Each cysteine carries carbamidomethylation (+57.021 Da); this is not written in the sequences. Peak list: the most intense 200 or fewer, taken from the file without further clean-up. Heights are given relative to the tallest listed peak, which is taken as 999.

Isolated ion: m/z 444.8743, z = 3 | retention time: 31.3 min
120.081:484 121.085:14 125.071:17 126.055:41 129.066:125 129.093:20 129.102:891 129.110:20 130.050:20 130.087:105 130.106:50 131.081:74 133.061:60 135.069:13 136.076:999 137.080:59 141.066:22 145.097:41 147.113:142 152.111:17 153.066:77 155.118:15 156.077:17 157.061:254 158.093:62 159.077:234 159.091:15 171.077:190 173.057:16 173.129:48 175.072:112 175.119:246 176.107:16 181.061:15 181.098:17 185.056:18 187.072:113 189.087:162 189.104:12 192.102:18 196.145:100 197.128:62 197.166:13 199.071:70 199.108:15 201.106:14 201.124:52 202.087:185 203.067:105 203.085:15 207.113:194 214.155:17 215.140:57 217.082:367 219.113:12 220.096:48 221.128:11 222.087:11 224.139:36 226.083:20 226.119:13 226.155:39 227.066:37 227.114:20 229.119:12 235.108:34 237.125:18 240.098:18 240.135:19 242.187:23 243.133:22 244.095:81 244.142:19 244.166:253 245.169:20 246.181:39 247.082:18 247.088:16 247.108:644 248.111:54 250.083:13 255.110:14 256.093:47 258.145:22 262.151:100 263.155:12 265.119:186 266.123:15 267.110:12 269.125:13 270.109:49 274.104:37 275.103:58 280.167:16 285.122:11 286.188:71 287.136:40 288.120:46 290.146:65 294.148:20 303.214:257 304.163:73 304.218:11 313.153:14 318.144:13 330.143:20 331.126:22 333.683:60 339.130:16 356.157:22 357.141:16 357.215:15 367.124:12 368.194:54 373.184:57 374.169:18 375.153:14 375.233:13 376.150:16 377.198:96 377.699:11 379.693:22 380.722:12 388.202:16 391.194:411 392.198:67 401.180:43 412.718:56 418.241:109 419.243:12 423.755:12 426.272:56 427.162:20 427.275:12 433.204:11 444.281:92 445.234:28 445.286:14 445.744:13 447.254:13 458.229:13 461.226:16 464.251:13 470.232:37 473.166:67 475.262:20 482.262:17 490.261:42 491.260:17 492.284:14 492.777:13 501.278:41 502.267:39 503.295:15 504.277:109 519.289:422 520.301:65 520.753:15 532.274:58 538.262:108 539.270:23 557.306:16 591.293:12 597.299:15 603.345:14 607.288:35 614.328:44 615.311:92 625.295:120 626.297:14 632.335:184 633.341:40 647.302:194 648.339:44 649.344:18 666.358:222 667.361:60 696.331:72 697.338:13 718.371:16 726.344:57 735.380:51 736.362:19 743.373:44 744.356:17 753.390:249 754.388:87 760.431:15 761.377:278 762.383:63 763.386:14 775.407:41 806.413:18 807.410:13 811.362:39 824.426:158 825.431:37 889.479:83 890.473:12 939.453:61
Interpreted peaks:
ion	m/z
y1 +K	147.113
y2 +R	303.214
y2++	152.111
y3 +D	418.241
y4 +T	519.289
y5 +F	666.358
y5++	333.683
y6 +S	753.390
y6++	377.198
y7 +A	824.426
y7++	412.718
y8 +D	939.453
y8++	470.232
y9++ +T	520.753
y1-H2O	129.102
y1-NH3	130.087
y2-NH3	286.188
y4-H2O	501.278
y4-NH3	502.267
y6-H2O	735.380
y6-NH3	736.362
y6-H2O++	368.194
y7-H2O	806.413
y8-H2O++	461.226
b2-H2O	275.103
b3-H2O	376.150
a2	265.119
DAS-H2O internal	256.093
TDA-H2O internal	270.109
DAS internal	274.104
TDA internal	288.120
TDR internal	373.184
TDAS internal	375.153
immonium F	120.081
immonium Y	136.076
immonium F isotope	121.085
immonium Y isotope	137.080
a2 isotope	266.123
y2 isotope	304.218
y6++ isotope	377.699
y3 isotope	419.243
y5 isotope	667.361
y6 isotope	754.388
y7-H2O isotope	807.410
y7 isotope	825.431
First choice: EYTDASFTDRK (almost certain, 99%)
Formula: C57H85N15O22; Calculated mass: 1331.5994 Da; Intensity explained: 39%; Bond coverage: 9 of 10; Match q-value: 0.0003; Stretches of unproven order: E1-Y2
Further peaks fit a co-eluting peptide: SDQLKEQLSRE, 3+, precursor 444.90. Ions: b2 203.067, y2 304.163, b3 331.126, y3 391.194, y4 504.277, y5 632.335, y6 761.377, y7 889.479

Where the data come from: Protein digestion was performed with trypsin. The measurements used Q Exactive as the mass spectrometer and HCD for fragmentation.